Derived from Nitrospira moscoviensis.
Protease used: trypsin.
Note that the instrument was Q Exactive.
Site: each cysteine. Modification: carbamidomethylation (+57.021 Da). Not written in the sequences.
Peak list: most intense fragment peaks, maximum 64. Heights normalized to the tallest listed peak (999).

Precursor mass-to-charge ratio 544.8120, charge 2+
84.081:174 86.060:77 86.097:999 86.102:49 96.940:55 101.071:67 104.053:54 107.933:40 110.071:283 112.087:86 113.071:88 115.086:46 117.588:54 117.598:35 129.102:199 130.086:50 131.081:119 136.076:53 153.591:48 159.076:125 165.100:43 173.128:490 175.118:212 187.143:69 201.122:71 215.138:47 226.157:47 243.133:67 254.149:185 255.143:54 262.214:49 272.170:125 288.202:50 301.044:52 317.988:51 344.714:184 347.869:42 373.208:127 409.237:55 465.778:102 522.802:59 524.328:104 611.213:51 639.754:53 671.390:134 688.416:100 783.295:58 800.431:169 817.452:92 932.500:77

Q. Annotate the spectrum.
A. 175.118: y1 +R, 272.170: y2 +P, 688.416: y5 +FLR, 344.714: y5^2, 465.778: y7^2 +IE, 159.076: b2 +GT, 817.452: b7, 255.143: y2-NH3, 524.328: y4-NH3, 671.390: y5-NH3, 254.149: b3-H2O, 800.431: b7-NH3, 131.081: a2, 187.143: internal TI-CO, 215.138: internal TI, 243.133: internal IE, 86.097: Imm-L/I, 112.087: Imm-R-NH3

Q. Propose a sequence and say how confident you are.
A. GTIEFLRPR, probability 0.99

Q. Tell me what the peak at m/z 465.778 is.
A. Peak m/z 465.778 -> y7^2: the last 7 residues (IEFLRPR), charge 2+.

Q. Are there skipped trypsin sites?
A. Zero missed sites.

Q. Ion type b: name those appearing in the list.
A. b2 and b7.

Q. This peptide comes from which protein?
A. maltose alpha-D-glucosyltransferase (treS, A0A0K2GH45), residues 462 to 470.